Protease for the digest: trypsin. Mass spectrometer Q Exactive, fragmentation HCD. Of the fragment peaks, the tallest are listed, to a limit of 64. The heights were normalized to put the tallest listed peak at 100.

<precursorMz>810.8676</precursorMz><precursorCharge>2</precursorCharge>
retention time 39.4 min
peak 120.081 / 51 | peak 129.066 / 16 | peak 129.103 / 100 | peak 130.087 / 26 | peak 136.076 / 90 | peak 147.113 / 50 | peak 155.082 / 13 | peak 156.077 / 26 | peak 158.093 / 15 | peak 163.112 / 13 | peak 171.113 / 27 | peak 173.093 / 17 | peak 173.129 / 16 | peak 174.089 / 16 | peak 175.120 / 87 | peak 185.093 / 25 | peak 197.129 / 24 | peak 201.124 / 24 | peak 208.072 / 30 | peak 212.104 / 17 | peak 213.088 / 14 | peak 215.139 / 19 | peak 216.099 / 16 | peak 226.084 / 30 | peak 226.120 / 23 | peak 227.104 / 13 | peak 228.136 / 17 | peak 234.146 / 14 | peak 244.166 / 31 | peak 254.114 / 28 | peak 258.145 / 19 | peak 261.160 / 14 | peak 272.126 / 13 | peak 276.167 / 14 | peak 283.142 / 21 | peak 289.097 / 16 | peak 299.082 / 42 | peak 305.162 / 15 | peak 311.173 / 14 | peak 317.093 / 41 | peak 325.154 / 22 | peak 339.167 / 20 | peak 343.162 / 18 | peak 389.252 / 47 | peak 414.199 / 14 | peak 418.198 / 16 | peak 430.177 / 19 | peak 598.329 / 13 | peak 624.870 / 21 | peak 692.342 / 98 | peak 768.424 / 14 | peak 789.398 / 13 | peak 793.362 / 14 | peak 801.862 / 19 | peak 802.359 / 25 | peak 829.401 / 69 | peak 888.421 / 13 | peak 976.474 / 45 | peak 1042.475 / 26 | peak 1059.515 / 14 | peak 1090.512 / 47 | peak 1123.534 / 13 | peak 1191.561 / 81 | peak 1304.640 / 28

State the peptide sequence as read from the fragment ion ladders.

Since the precursor at m/z 810.8676 has charge 2+, its neutral mass is 1619.721 Da.

y-ion ladder, read starting at the C-terminus, from H2O plus a proton (19.018):
y1 175.120: +156.102 = R
y2 276.167: +101.047 = T
y3 389.252: +113.085 = L/I
y ion 692.342: +303.090 = a gap (residues unknown)
y ion 829.401: +137.059 = H
y ion 976.474: +147.073 = F
y ion 1090.512: +114.038 = N
y ion 1191.561: +101.049 = T
y ion 1304.640: +113.079 = L/I
End of the y ladder to MH+: 316.09 = a gap (residues unknown)

The b ions, taken from the N-terminus, build up from a proton (1.007):
b ion 317.093: +316.086 = a gap (residues unknown)
b ion 430.177: +113.084 = L/I

These singly charged ions give only part of the sequence: [gap 316.086]LTNFH[gap 303.090]LTR. L = Leu or Ile.

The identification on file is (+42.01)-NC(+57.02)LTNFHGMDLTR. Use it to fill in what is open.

316.086 = (+42.01)-NC(+57.02) (calculated 316.084)
303.090 = GMD (calculated 303.089)
The peptide's calculated mass is 1619.718 Da.

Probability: 0.90
Fragment assignments: 692.34 y6, 175.12 y1, 1191.56 y10, 829.40 y7, 120.08 immonium F, 389.25 y3, 1090.51 y9, 976.47 y8, 299.08 b2-18, 317.09 b2, 1304.64 y11, 802.36 precursor-17(2+), 197.13 int. LT-18, 801.86 precursor-18(2+), 215.14 int. LT, 430.18 b3, 129.07 a1, 289.10 a2, 216.10 int. TN, 158.09 y1-17, 276.17 y2